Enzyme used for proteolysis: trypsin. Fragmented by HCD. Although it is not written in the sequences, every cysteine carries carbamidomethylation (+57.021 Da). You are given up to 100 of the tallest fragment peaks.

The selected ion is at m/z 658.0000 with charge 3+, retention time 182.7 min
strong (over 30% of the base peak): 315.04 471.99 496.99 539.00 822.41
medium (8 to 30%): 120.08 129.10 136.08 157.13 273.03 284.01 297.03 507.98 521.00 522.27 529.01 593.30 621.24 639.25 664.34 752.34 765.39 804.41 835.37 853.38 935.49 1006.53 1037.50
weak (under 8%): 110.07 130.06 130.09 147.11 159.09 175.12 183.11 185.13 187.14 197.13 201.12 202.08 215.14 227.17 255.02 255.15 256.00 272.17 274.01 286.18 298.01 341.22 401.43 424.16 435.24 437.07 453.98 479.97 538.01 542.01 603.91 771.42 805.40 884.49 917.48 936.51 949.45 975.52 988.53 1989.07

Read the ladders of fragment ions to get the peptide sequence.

A neutral mass of 1970.978 Da follows from the precursor at m/z 658.0000 with charge 3+.

Here is the y series, read from the C-terminus and starting from water plus a proton (19.018):
y1 175.12: +156.10 = R
y2 272.17: +97.05 = P
y3 435.24: +163.07 = Y
y4 522.27: +87.03 = S
y5 593.30: +71.03 = A
y6 664.34: +71.04 = A
y7 765.39: +101.05 = T
y8 822.41: +57.02 = G
y9 935.49: +113.08 = L/I
y10 1006.53: +71.04 = A
MH+ - last y ion: 965.46 = a gap, left open

Here is the b series, read from the N-terminus and starting from a proton (1.007):
b ion 424.16: +423.15 = a gap, left open
b ion 639.25: +215.09 = maybe N + T, or Q + S; order not shown
b ion 752.34: +113.09 = L/I
b ion 853.38: +101.04 = T
b ion 1037.50: +184.12 = maybe A + L/I; order not shown

Across the two ladders, b 853.38 to the complement of y 1006.53: 113.08 = L/I

Result: [423.15 Da][215.09 Da]LTLALGTAASYPR, incomplete where a mass is shown. L is written for L/I.

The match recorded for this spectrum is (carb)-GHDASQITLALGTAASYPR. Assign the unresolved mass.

(carb)-GHDA weighs 423.150, for the gap of 423.15.
SQ weighs 215.091, for the gap of 215.09.
Peptide mass: 1970.981 Da (calculated).

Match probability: 99%
Marked peaks: 175.12 [y1]; 272.17 [y2]; 435.24 [y3]; 522.27 [y4]; 593.30 [y5]; 664.34 [y6]; 765.39 [y7]; 822.41 [y8]; 935.49 [y9]; 1006.53 [y10]; 424.16 [b4]; 639.25 [b6]; 752.34 [b7]; 853.38 [b8]; 1037.50 [b10]; 255.15 [y2-NH3]; 804.41 [y8-H2O]; 805.40 [y8-NH3]; 917.48 [y9-H2O]; 988.53 [y10-H2O]; 621.24 [b6-H2O]; 835.37 [b8-H2O]; 157.13 [internal LA-CO]; 185.13 [internal LA]; 187.14 [internal IT-CO]; 197.13 [internal IT-H2O]; 215.14 [internal IT]; 286.18 [internal TLA]; 110.07 [immonium H]; 136.08 [immonium Y]